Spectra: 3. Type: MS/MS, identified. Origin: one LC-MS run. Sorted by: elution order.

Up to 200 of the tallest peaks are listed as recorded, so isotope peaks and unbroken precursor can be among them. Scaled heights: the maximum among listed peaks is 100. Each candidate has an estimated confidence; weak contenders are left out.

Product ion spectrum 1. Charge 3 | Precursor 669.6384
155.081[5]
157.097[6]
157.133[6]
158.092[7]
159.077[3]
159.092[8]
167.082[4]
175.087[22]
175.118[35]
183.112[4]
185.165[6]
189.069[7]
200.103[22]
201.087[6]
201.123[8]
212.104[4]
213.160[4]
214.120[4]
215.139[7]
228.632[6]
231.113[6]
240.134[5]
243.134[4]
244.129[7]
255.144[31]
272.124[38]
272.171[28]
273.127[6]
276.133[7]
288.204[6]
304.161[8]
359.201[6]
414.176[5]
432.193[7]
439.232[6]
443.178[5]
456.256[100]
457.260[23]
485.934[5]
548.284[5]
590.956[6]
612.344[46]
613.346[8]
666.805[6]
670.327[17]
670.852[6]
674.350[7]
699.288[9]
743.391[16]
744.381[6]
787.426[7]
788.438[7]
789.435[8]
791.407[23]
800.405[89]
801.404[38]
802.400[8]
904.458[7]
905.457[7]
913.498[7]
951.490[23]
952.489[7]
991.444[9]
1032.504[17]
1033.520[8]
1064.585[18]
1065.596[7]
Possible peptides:
- AAGMQESASC(cam)TIGMGVPSPR | 0.90
Theoretical neutral mass: 2005.9020 Da
Precursor error: -4.3 ppm
Matched intensity: 56%
Order not shown by the fragments: A1-G3, M4-T11, G15-V16
Assigned peaks:
GV internal: 157.097
y(1)-NH3: 158.092
SA internal: 159.077
y(1): 175.118
GM internal: 189.069
b(3): 200.103
TI internal: 215.139
y(4)++: 228.632
y(2)-NH3: 255.144
y(2): 272.171
y(3): 359.201
C(cam)TIG internal: 432.193
y(4)-NH3: 439.232
y(4): 456.256
y(4) isotope: 457.260
y(6): 612.344
y(6) isotope: 613.346
y(7): 743.391
y(8): 800.405
y(8) isotope: 801.404
y(8) 2nd isotope: 802.400
y(9): 913.498

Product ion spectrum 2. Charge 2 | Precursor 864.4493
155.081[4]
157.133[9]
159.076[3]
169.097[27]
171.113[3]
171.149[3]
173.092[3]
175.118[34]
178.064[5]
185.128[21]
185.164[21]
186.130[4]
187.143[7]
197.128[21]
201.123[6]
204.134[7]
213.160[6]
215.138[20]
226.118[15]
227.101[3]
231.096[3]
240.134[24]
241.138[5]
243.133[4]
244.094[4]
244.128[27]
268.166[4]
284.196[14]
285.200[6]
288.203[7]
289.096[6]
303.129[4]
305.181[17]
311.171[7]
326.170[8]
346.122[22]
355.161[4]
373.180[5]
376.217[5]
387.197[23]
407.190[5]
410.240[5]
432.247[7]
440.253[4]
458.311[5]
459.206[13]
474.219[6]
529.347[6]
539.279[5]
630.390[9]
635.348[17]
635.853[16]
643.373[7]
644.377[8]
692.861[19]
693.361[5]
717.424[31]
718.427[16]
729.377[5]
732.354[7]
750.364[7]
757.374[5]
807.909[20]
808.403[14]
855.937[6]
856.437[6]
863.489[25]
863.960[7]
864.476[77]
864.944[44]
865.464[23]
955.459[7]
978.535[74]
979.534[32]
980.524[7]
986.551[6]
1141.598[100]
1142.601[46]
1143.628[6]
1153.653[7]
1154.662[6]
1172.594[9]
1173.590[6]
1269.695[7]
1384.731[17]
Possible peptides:
- ITEDKYNFSTAGIIR | 0.99
Theoretical neutral mass: 1726.8890 Da
Precursor error: -2.9 ppm
Matched intensity: 55%
Order not shown by the fragments: N7-F8, G12-I13
Assigned peaks:
TA-H2O internal: 155.081
GI internal: 171.113
TA internal: 173.092
y(1): 175.118
a(2): 187.143
b(2)-H2O: 197.128
b(2): 215.138
TE internal: 231.096
DK internal: 244.128
GII internal: 284.196
GII internal isotope: 285.200
y(2): 288.203
b(3)-H2O: 326.170
TED internal: 346.122
DKY internal: 407.190
y(4): 458.311
b(4): 459.206
TEDK internal: 474.219
y(5): 529.347
y(6): 630.390
y(11)++: 635.348
y(11)++ isotope: 635.853
y(12)++: 692.861
y(12)++ isotope: 693.361
y(7): 717.424
y(7) isotope: 718.427
b(6)-H2O: 732.354
b(6): 750.364
y(13)++: 757.374
y(14)++: 807.909
p-NH3++: 855.937
p-NH3++ isotope: 856.437
y(9): 978.535
y(9) isotope: 979.534
y(10): 1141.598
y(10) isotope: 1142.601
y(11): 1269.695
y(12): 1384.731

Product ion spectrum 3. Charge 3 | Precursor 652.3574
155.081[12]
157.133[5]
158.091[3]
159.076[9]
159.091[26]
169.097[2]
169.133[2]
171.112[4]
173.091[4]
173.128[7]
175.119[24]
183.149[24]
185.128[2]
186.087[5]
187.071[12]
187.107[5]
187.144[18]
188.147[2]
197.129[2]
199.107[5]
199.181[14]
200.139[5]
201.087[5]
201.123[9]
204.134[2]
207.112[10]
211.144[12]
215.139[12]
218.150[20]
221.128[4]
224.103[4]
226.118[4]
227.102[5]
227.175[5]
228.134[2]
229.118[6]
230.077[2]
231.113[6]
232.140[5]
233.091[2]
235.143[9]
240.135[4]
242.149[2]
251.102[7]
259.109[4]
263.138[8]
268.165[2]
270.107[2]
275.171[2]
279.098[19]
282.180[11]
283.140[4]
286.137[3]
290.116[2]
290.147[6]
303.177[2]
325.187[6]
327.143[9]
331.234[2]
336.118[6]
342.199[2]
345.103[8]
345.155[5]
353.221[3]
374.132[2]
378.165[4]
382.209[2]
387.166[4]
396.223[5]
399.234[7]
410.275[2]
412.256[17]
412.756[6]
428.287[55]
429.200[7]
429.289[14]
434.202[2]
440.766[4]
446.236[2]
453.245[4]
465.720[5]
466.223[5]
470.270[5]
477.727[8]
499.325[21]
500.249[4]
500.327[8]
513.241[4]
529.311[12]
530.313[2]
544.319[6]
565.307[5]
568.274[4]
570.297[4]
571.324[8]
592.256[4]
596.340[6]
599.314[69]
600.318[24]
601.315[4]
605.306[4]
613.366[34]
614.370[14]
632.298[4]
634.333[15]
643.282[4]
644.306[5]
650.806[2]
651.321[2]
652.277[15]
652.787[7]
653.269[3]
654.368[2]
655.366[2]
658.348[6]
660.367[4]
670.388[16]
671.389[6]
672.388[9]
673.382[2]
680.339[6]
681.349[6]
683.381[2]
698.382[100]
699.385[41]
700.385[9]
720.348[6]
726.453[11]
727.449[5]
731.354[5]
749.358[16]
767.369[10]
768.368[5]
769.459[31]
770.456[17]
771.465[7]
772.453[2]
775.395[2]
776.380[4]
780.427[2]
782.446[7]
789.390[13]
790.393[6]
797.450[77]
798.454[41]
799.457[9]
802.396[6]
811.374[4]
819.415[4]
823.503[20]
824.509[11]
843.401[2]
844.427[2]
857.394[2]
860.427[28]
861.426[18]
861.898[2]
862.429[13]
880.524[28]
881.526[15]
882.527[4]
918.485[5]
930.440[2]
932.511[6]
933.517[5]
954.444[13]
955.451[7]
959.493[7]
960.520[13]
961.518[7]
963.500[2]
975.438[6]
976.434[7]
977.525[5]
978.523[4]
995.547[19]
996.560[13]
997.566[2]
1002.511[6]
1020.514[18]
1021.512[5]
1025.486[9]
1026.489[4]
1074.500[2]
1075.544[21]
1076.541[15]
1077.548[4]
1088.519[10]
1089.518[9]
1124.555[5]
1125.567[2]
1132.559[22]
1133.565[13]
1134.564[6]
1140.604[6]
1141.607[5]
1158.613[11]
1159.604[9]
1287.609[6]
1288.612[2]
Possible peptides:
- RIEAEVVYDGPINAPIAK | 0.99
Theoretical neutral mass: 1954.0524 Da
Precursor error: -1.0 ppm
Matched intensity: 60%
Order not shown by the fragments: R1-E3, A17-K18
Assigned peaks:
GP internal: 155.081
IA-CO internal: 157.133
NA-CO internal: 158.091
AP internal: 169.097
EA-CO internal: 173.091
PI-CO internal: 183.149
IA internal: 185.128
NA internal: 186.087
y(2)-H2O: 200.139
EA internal: 201.087
y(2)-NH3: 201.123
PI internal: 211.144
y(2): 218.150
IN internal: 228.134
EV internal: 229.118
VY-CO internal: 235.143
YD-CO internal: 251.102
VY internal: 263.138
GPI internal: 268.165
DGP internal: 270.107
YD internal: 279.098
API internal: 282.180
NAP internal: 283.140
PIN internal: 325.187
y(3): 331.234
YDG internal: 336.118
APIA internal: 353.221
VYD internal: 378.165
b(3)-NH3: 382.209
PINA internal: 396.223
b(3): 399.234
y(4)-H2O: 410.275
y(8)++: 412.256
y(8)++ isotope: 412.756
y(4): 428.287
EAEV internal: 429.200
y(4) isotope: 429.289
y(9)++: 440.766
b(4)-NH3: 453.245
b(4): 470.270
y(5): 499.325
y(5) isotope: 500.327
y(6)-NH3: 596.340
b(5): 599.314
b(5) isotope: 600.318
y(6): 613.366
y(6) isotope: 614.370
a(6): 670.388
a(6) isotope: 671.389
b(6): 698.382
b(6) isotope: 699.385
b(6) 2nd isotope: 700.385
y(7): 726.453
a(7): 769.459
a(7) isotope: 770.456
a(7) 2nd isotope: 771.465
b(7)-NH3: 780.427
b(7): 797.450
b(7) isotope: 798.454
b(7) 2nd isotope: 799.457
y(8): 823.503
y(8) isotope: 824.509
y(9): 880.524
y(9) isotope: 881.526
y(9) 2nd isotope: 882.527
b(8): 960.520
b(8) isotope: 961.518
y(10): 995.547
y(10) isotope: 996.560
y(10) 2nd isotope: 997.566
b(9): 1075.544
b(9) isotope: 1076.541
b(9) 2nd isotope: 1077.548
b(10): 1132.559
b(10) isotope: 1133.565
b(10) 2nd isotope: 1134.564
y(11)-H2O: 1140.604
y(11)-H2O isotope: 1141.607
y(11): 1158.613
Looks chimeric with: DAVGTLDGSAMLR, charge 2, m/z 653.32; its peaks: y(1) 175.119, b(2) 187.071, b(3) 286.137, y(6) 634.333, y(7) 749.358, y(10) 1020.514

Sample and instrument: Species listed for the study: Alteromonas macleodii and Ruegeria pomeroyi DSS-3. Conditions of this sample: strain: DSS-3; material: cells; medium: acetate. The digest was prepared with trypsin. The peptides were measured on Orbitrap Fusion.